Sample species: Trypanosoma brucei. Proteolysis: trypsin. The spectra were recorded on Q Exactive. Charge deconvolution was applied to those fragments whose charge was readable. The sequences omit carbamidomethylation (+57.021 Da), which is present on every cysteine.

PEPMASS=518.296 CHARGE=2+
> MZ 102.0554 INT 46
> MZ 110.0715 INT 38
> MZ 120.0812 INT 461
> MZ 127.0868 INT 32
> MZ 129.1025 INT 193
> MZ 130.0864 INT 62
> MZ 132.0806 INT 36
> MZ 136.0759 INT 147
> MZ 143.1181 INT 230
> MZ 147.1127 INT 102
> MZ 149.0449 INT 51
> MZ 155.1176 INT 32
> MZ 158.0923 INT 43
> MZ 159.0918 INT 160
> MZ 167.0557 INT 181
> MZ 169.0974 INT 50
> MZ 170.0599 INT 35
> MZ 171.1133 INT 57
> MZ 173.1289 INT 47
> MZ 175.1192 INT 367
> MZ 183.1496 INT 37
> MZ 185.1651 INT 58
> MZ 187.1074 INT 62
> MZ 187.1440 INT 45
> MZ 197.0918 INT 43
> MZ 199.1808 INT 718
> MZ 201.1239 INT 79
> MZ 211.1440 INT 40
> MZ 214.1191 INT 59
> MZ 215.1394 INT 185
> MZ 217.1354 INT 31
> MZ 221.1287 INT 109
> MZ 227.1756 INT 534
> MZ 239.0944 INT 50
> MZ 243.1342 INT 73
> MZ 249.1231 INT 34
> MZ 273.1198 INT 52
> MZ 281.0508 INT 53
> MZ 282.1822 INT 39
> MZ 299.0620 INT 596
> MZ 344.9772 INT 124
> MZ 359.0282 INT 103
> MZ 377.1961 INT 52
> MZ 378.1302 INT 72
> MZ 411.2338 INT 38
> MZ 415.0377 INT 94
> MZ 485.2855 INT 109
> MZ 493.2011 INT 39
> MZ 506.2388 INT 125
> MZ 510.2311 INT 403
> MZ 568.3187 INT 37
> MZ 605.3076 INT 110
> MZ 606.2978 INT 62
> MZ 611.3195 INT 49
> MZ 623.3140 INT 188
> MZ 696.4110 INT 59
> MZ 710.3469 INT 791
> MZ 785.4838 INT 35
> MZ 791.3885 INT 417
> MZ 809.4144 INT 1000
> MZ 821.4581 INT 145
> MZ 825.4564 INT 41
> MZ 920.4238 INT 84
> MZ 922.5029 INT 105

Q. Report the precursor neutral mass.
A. 1034.577 Da. Working: subtract the proton mass 1.00728 from the m/z, then multiply by 2.

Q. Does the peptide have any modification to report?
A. Modifications to report: none.

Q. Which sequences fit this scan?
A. LLVSLGYDR
Confidence: near certain

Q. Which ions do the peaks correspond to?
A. 175.1192 is y1, 510.2311 is y4, 623.3140 is y5, 710.3469 is y6, 809.4144 is y7, 922.5029 is y8, 227.1756 is b2, 158.0923 is y1-NH3, 273.1198 is y2-NH3, 493.2011 is y4-NH3, 605.3076 is y5-H2O, 199.1808 is a2, 143.1181 is int(LG-CO), 169.0974 is int(VS-H2O), 171.1133 is int(LG), 173.1289 is int(SL-CO), 187.1074 is int(VS), 201.1239 is int(SL), 136.0759 is immonium Y

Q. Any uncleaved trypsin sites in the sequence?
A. The peptide contains none.

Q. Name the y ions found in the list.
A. y1, y4, y5, y6, y7 and y8.

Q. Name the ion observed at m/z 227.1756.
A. At m/z 227.1756 the ion is b2, which denotes the first 2 residues (LL), charge 1+.

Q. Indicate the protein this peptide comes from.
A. Ribonucleoside-diphosphate reductase small chain (RNR2, O15910), residues 278 to 286.